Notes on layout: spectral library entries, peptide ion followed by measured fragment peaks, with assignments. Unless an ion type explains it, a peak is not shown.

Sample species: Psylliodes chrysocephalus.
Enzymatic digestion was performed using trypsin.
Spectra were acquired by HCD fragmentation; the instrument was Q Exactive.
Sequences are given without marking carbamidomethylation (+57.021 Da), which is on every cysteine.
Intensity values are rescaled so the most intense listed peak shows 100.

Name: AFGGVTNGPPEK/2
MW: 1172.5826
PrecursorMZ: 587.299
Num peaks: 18
84.081 5 immonium K-NH3
120.081 73 immonium F
129.102 18 y1-H2O
147.113 10 y1
191.118 100 a2
205.097 3 internal FG
219.113 34 b2
262.119 11 internal FGG
276.134 4 b3
333.154 3 b4
373.206 5 y3
470.257 19 y4
527.281 14 y5
641.324 12 y6
742.371 38 y7
841.440 6 y8
898.449 12 b10
955.485 66 y10
Confidence in the match: very strong

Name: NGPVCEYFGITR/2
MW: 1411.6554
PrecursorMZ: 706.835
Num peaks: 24
120.081 10 immonium F
136.076 8 immonium Y
155.081 12 internal GP
169.134 37 internal PV-CO
172.071 9 b2
175.119 13 y1
197.129 17 internal PV
252.098 28 b3-NH3
254.149 7 internal GPV
269.125 22 b3
276.168 14 y2
340.198 12 a4
351.166 11 b4-NH3
368.194 7 b4
446.272 23 y4
523.237 8 y8²⁺
593.341 25 y5
621.302 39 y10²⁺
649.812 7 y11²⁺
756.403 34 y6
885.445 40 y7
1045.477 100 y8
1144.545 18 y9
1241.603 9 y10
Confidence in the match: very strong

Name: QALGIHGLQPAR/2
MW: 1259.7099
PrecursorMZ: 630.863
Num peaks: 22
110.072 84 immonium H
172.108 10 a2
175.119 27 y1
182.093 8 b2-H2O
200.103 14 b2
296.161 7 b3-NH3
313.188 8 b3
343.207 17 y3
353.182 10 b4-NH3
370.207 9 b4
389.720 28 y7²⁺
471.266 7 y4
474.771 7 y9²⁺
531.315 18 y10²⁺
566.832 7 y11²⁺
603.325 8 b6-NH3
621.857 58 precursor-H2O²⁺
622.351 100 precursor-NH3²⁺
641.373 37 y6
778.432 43 y7
948.537 18 y9
1061.632 11 y10
Confidence in the match: very strong

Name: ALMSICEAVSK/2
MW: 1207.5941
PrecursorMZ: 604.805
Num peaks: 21
86.097 63 immonium L/I
104.053 49 immonium M
129.102 13 y1-H2O
147.113 10 y1
157.133 100 a2
185.128 80 b2
191.085 8 internal MS-CO
219.080 15 internal MS
234.145 24 y2
316.168 8 b3
333.213 5 y3
385.190 11 b4-H2O
403.199 7 b4
403.705 8 y7²⁺
460.185 6 internal CEAV
512.742 10 y9²⁺
533.295 8 y5
693.322 41 y6
806.407 24 y7
893.439 65 y8
1024.479 44 y9
Confidence in the match: very strong